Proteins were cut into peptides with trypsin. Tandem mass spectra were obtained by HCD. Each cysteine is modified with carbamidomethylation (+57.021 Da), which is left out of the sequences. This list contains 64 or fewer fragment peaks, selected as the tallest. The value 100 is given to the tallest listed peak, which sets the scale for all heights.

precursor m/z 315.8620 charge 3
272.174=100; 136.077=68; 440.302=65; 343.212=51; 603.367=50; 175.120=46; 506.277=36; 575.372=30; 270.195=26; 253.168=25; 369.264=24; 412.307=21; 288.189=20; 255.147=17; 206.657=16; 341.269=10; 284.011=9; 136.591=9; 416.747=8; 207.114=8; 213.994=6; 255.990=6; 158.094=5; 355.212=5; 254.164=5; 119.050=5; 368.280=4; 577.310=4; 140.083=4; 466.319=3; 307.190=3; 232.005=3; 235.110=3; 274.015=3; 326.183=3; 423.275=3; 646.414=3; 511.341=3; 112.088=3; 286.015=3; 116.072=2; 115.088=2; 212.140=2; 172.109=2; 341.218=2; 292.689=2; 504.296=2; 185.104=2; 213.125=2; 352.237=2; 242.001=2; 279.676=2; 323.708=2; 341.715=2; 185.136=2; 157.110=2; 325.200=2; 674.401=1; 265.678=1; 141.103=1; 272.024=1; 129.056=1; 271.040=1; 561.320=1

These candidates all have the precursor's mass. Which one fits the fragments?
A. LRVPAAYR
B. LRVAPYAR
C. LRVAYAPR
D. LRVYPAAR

Answer: C
b and y ions that find a matching peak: 7 for A, 8 for B, 14 for C and 6 for D.

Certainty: secure, 99%
Peak labels:
175.120  y1
272.174  y2
136.591  y2²⁺
343.212  y3
172.109  y3²⁺
506.277  y4
577.310  y5
416.747  y7²⁺
270.195  b2
369.264  b3
185.136  b3²⁺
440.302  b4
603.367  b5
674.401  b6
157.110  y1-H2O
158.094  y1-NH3
254.164  y2-H2O
255.147  y2-NH3
325.200  y3-H2O
326.183  y3-NH3
253.168  b2-NH3
352.237  b3-NH3
423.275  b4-NH3
212.140  b4-NH3²⁺
341.269  a3
412.307  a4
575.372  a5
646.414  a6
207.114  int AY-CO
235.110  int AY
112.088  imm R-NH3
136.077  imm Y